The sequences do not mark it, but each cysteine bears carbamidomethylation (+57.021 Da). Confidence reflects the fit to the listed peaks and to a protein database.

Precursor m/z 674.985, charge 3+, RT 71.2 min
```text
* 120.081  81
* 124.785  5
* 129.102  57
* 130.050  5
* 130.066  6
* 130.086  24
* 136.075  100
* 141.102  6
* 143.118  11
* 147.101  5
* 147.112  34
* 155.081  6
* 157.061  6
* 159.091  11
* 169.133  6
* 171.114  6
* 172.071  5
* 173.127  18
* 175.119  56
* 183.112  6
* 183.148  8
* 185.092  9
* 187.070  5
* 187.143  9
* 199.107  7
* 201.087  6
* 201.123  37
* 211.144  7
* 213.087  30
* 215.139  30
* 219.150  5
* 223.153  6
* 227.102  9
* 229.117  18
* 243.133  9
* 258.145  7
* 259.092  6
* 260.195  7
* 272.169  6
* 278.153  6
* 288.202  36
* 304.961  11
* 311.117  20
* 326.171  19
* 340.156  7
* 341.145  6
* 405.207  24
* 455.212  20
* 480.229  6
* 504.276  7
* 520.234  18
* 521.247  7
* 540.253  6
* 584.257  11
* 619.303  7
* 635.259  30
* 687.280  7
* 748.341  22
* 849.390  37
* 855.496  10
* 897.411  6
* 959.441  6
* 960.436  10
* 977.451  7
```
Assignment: ISYPDLEEVQTLDDTER
Probability: 0.99
Alternative assignments: -
PTMs: none
Formula: C86H135N21O35
Calculated mass: 2021.9429 Da
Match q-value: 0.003
Protein: Deoxyuridine 5'-triphosphate nucleotidohydrolase (Dut, Q9CQ43)
Location: 135-151
Measured neutral mass: 2021.933 Da
Explained peaks: [(136.075, "imm(Y)"), (173.127, "a2"), (175.119, "y1"), (183.112, "b2-H2O"), (201.123, "b2"), (326.171, "internal PDL"), (405.207, "y3"), (455.212, "internal PDLE"), (520.234, "y4"), (584.257, "internal PDLEE"), (635.259, "y5"), (748.341, "y6"), (849.390, "y7"), (959.441, "y8-H2O"), (977.451, "y8")]

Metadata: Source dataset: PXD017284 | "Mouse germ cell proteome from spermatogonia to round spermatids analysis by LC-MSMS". Origin (species): Mus musculus. Experimental condition: material: male germ cells; fraction: fraction 1. The protein sample was treated with trypsin for digestion. Run on Q Exactive HF, fragmented with HCD.